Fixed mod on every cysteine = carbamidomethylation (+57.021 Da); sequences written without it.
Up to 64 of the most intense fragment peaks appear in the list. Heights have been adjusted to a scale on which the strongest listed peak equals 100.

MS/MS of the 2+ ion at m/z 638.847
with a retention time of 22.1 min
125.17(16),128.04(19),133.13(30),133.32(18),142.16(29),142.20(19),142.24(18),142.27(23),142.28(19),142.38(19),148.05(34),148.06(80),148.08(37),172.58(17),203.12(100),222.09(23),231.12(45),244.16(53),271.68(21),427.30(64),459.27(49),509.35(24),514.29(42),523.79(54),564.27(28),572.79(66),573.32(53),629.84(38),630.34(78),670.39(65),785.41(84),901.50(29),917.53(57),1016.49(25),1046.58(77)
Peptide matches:
1) MVEK[Label:2H(4)]DQDGGR[Label:13C(6)]K[Label:2H(4)] [very strong]
Molecular formula: C44[13C]6H79[2H]8N17O19S | Calculated monoisotopic mass: 1275.6788 Da | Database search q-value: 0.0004 | From protein: Small ribosomal subunit protein eS19 (RPS19, P39019) | Protein positions: 112-122 | Species: Homo sapiens | Order not fixed by the main ion series: Q6-D7, G8-K11
Annotation: y1-H2O+ 133.13, a2+ 203.12, b2+ 231.12, y4+ 427.30, y8++ 459.27, y9++ 523.79, y10++ 573.32, prec-H2O++ 629.84, prec-NH3++ 630.34, y6+ 670.39, y7+ 785.41, y8+ 917.53, y9+ 1046.58

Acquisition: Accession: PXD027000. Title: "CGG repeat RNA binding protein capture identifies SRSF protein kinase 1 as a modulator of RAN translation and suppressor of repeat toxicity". Sample from Homo sapiens. Protein cleavage by trypsin. Acquired on Orbitrap Fusion with HCD.